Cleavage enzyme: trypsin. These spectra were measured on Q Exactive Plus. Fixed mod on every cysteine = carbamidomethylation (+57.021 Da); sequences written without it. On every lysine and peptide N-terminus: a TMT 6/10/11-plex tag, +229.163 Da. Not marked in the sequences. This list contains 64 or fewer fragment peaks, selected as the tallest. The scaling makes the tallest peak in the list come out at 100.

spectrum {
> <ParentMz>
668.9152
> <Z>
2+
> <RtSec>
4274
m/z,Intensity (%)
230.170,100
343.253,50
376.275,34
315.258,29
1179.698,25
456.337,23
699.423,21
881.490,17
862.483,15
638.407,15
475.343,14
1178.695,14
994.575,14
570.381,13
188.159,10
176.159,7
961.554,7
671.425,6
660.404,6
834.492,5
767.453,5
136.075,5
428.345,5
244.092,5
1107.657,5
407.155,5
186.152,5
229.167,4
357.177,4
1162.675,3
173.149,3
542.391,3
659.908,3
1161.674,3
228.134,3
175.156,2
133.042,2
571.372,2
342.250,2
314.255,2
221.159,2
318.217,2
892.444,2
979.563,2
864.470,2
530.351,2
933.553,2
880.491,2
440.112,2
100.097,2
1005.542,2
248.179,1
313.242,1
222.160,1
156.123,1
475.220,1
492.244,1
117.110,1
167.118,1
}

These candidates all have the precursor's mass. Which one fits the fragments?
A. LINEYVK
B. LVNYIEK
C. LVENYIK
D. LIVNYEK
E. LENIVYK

It is A, LINEYVK.

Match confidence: 99%
Marked peaks:
- 136.08: immonium Y
- 228.13: int IN
- 230.17: cleaved tag
- 244.09: int NE
- 315.26: a1
- 343.25: b1
- 357.18: int INE
- 376.28: y1
- 407.16: int NEY
- 428.35: a2
- 456.34: b2
- 475.34: y2
- 542.39: a3
- 570.38: b3
- 638.41: y3
- 659.91: precursor-H2O²⁺
- 660.40: precursor-NH3²⁺
- 671.43: a4
- 699.42: b4
- 767.45: y4
- 834.49: a5
- 862.48: b5
- 864.47: y5-NH3
- 881.49: y5
- 933.55: a6
- 961.55: b6
- 994.58: y6